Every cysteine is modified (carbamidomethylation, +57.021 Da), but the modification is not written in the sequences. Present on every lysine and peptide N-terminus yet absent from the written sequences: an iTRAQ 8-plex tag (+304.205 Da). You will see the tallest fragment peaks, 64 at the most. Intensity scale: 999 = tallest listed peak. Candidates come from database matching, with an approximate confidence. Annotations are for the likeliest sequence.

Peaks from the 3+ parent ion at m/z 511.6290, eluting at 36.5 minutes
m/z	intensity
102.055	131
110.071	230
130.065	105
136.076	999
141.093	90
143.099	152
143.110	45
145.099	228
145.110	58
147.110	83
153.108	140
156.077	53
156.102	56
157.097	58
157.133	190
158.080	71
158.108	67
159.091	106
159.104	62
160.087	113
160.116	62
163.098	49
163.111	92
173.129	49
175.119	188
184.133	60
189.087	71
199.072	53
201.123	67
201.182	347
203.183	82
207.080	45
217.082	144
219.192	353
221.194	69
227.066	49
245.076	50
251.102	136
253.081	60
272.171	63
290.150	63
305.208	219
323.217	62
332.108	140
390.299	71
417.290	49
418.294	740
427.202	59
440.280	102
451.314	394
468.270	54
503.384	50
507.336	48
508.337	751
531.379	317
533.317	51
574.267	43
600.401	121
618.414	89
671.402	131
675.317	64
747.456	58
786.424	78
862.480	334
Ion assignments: y1 = 451.314 | y2 = 508.337 | y3 = 671.402 | y4 = 786.424 | b1 = 418.294 | b2 = 531.379 | b3 = 618.414 | b4 = 747.456 | b5 = 862.480 | b3-18 = 600.401 | a1 = 390.299 | a2 = 503.384 | int(LS-28) = 173.129 | int(SE-28) = 189.087 | int(SE-18) = 199.072 | int(LS) = 201.123 | int(SE) = 217.082 | int(ED-18) = 227.066 | int(ED) = 245.076 | int(SED) = 332.108 | immonium E = 102.055 | immonium Y = 136.076
ID: LLSEDYGK [99%]
Precursor error: -3.6 ppm | Protein match: Spectrin beta chain (C7M84_024728, A0A423U089) | Location: 544-551 | Species: Penaeus vannamei

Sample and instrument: The sample was obtained from Penaeus vannamei. Sample conditions: material: hepatopancreas; treatment: white spot syndrome virus infection; time: 12 h post infection. Cleaved with trypsin. Instrument of acquisition: Q Exactive HF.